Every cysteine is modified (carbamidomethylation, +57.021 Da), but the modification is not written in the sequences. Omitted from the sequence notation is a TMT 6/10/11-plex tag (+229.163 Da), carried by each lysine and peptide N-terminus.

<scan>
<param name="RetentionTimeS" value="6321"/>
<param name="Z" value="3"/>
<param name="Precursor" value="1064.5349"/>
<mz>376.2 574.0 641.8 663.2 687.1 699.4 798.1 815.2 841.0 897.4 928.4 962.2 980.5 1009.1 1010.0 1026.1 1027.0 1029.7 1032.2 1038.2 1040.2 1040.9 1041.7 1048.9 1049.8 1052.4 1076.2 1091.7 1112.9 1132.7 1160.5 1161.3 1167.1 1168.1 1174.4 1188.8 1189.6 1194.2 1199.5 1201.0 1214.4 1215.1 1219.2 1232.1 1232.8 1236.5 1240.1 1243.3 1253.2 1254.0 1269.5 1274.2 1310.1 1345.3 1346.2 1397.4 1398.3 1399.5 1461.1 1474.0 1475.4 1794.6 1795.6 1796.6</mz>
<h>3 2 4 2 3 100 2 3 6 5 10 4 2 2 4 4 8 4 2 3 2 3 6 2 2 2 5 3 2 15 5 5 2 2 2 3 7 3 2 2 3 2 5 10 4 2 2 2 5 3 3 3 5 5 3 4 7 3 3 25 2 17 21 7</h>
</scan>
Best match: SFCERFPEDGPELEEVLIQLAAADAR
ID confidence: 99%
PTMs: only the fixed ones; Precursor error: +0.7 ppm; Bonds covered: 8 of 25; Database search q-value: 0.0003; From protein: Dipeptidyl peptidase 3 (Dpp3, Q99KK7); Species: Mus musculus; Precursor neutral mass: 3190.583 Da
Ions assigned: 574.0 (y6); 687.1 (y7 +L); 815.2 (y8 +Q); 928.4 (y9 +I); 1269.5 (y12 +EVL); 1794.6 (y17); 1397.4 (b9); 897.4 (b13²⁺); 1188.8 (b18²⁺); 1474.0 (b24²⁺); 1038.2 (b6-H2O); 699.4 (b9²⁺ or y13²⁺); 1132.7 (b17²⁺ or y21-H2O²⁺); 1795.6 (y17 M+1)

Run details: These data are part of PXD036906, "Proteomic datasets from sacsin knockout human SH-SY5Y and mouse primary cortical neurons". Sample: Mus musculus. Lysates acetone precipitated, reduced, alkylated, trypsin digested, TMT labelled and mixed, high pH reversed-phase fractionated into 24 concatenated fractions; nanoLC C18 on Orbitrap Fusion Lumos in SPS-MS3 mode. The enzyme used for digestion was trypsin. Acquired with CID fragmentation. Fragments were measured at unit resolution, so match them within 0.5 m/z.